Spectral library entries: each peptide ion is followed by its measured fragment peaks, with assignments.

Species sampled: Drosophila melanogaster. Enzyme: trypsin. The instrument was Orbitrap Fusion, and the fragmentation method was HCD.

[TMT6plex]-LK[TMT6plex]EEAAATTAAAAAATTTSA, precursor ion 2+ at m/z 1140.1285
143.081 / 3 internal-AA
173.092 / 2 internal-AT
177.087 / 2 y2
185.092 / 5 internal-TT-18
189.087 / 3 internal-TS
203.102 / 3 internal-TT
214.118 / 4 internal-AAA
226.118 / 3 internal-AAT-18
230.170 / 5 cleaved tag
244.129 / 3 internal-AAT
256.129 / 3
278.134 / 2 y3
285.155 / 3 internal-AAAA
286.139 / 2
315.166 / 2 internal-AAAT
343.161 / 3 internal-EAAA
368.193 / 2
479.802 / 3
515.321 / 4
550.839 / 8
572.360 / 3
586.357 / 15
622.883 / 2
627.877 / 7
636.881 / 22
656.384 / 3
665.390 / 6
669.392 / 5
673.407 / 3
678.400 / 29
687.405 / 29
700.910 / 6
704.915 / 2
708.927 / 4
713.918 / 37 b10-18^2+
722.426 / 2
722.924 / 54 b10^2+
744.444 / 3
749.434 / 4 b11-18^2+
757.941 / 2
758.442 / 100 b11^2+
779.964 / 3
784.956 / 3 b12-18^2+
793.460 / 3
793.960 / 69 b12^2+
829.480 / 30 b13^2+
829.552 / 3 b3
864.997 / 9 b14^2+
930.601 / 2 a4
958.598 / 7 b4
1029.634 / 7 b5
1072.675 / 2 a6
1100.671 / 10 b6
1143.714 / 2 a7
1171.708 / 9 b7
1272.755 / 6 b8
1355.790 / 3 b9-18
1373.803 / 6 b9
1426.826 / 3 b10-18
1444.843 / 7 b10
1515.875 / 9 b11
1586.916 / 7 b12
1657.956 / 4 b13
1728.990 / 4 b14
Confidence in the match: secure, 99%

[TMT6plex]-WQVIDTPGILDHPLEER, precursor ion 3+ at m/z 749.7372
110.071 / 100 Imm-H
120.081 / 27
135.739 / 10
136.075 / 45
155.081 / 26 internal-PG
158.092 / 12 y1-17
159.092 / 28 Imm-W
171.076 / 14
175.119 / 58 y1
183.112 / 10
183.149 / 15 internal-PL-28
193.097 / 18
201.123 / 13
211.144 / 17 internal-PL
227.963 / 36
230.170 / 84 cleaved tag
240.098 / 10
240.170 / 11
245.920 / 10
253.092 / 18 internal-DH
268.165 / 17 internal-PGI
284.160 / 11
304.161 / 36 y2
358.873 / 10
376.275 / 22
390.704 / 17 y6^2+
392.189 / 10
416.248 / 22 b1
476.394 / 12
500.318 / 11
544.306 / 76 b2
546.284 / 15 y4
583.625 / 12
615.383 / 18 a3
633.335 / 13 internal-PGILDH
633.375 / 10
643.338 / 82 y5
643.377 / 61 b3
666.090 / 10
678.392 / 10
691.497 / 11
696.340 / 11
756.464 / 14 b4
765.362 / 31
780.400 / 90 y6
783.372 / 49
871.488 / 81 b5
895.424 / 19 y7
914.411 / 14
955.534 / 15
972.534 / 33 b6
983.440 / 14
1001.440 / 14
1006.531 / 11
1009.512 / 16
1088.485 / 13
1126.609 / 16 b8
1178.609 / 27 y10
1267.595 / 10
1332.986 / 11
1377.708 / 13
1491.391 / 14
1605.793 / 11
1889.949 / 12
Confidence in the match: secure, 99%

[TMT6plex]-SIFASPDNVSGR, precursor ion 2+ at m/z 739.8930
110.071 / 39
112.087 / 9 Imm-R-17
115.087 / 15
116.070 / 6
120.081 / 9 Imm-F
133.043 / 8
136.075 / 22
158.092 / 24 y1-17
172.108 / 7
173.150 / 7
175.119 / 65 y1
177.102 / 6
183.113 / 7
184.096 / 9
186.152 / 6
188.159 / 8
213.087 / 17 internal-PD
215.113 / 6 y2-17
215.140 / 7
227.956 / 14
230.169 / 100 cleaved tag
232.140 / 17 y2
241.082 / 9
248.180 / 12
289.207 / 15 a1
296.694 / 7
302.146 / 10 y3-17
304.161 / 9
306.146 / 7 internal-FAS
306.160 / 19
317.201 / 33 b1
319.174 / 6 y3
327.130 / 14 internal-PDN
376.275 / 23
402.291 / 13 a2
430.286 / 22 b2
449.211 / 6
457.251 / 10
464.224 / 6
471.312 / 10
515.257 / 12 y5-17
532.283 / 57 y5
549.361 / 10 a3
577.354 / 17 b3
595.351 / 10
616.534 / 7
648.393 / 23 b4
691.429 / 6
717.410 / 12 b5-18
735.422 / 35 b5
744.363 / 16 y7
775.422 / 8
803.428 / 14
831.394 / 10 y8
902.430 / 11 y9
947.505 / 19 b7
1049.502 / 30 y10
1061.553 / 9 b8
1139.072 / 6
1162.571 / 6 y11
1249.622 / 13
1320.640 / 31
1323.647 / 6
1324.655 / 16
Confidence in the match: secure, 99%